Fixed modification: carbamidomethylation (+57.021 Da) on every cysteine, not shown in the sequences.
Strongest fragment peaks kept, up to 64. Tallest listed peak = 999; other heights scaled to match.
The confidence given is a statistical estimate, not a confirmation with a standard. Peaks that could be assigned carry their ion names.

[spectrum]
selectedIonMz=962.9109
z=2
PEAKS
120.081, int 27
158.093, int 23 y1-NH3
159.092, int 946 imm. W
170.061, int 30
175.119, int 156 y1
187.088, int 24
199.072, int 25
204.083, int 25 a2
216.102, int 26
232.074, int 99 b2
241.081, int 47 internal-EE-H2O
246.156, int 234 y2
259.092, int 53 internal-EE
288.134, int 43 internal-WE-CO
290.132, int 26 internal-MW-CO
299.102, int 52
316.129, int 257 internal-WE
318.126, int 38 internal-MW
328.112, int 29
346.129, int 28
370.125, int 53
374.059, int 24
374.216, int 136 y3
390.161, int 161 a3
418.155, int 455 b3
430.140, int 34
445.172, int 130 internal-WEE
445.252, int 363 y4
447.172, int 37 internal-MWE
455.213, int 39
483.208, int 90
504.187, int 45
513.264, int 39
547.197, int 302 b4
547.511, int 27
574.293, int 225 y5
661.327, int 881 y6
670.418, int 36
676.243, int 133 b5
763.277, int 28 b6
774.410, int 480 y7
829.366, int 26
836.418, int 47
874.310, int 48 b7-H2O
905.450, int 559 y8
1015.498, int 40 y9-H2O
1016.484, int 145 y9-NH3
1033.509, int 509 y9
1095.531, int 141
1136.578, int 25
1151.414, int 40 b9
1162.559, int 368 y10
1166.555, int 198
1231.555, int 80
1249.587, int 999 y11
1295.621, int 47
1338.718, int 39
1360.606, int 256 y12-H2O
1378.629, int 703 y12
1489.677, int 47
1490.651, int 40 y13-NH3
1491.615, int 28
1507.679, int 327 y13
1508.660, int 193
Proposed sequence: [Carbamyl]-GMWEESEQMLSEAQAR
Probability correct: 90%
Not ruled out: none found
Theoretical neutral mass: 1923.8091 Da
Mass error: -1.0 ppm
Bond coverage: 14 of 15
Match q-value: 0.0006
From protein: Coatomer subunit epsilon (LOC113503389, A0A7E5WLW0)
Species: Trichoplusia ni
Neutral mass: 1923.807 Da
Residues the ladder does not order: G1-M2

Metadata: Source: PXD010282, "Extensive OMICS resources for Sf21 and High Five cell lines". Organisms in this study: Spodoptera frugiperda and Trichoplusia ni. Sample conditions: strain: High Five; material: cells; extract: tryptic peptides, high pH reversed-phase prefractionated; method: MaxQuant Andromeda peak list, HCD FTMS. Protease used: trypsin. Peaks come from MaxQuant's processed lists, in which most multiply charged fragments are given as 1+.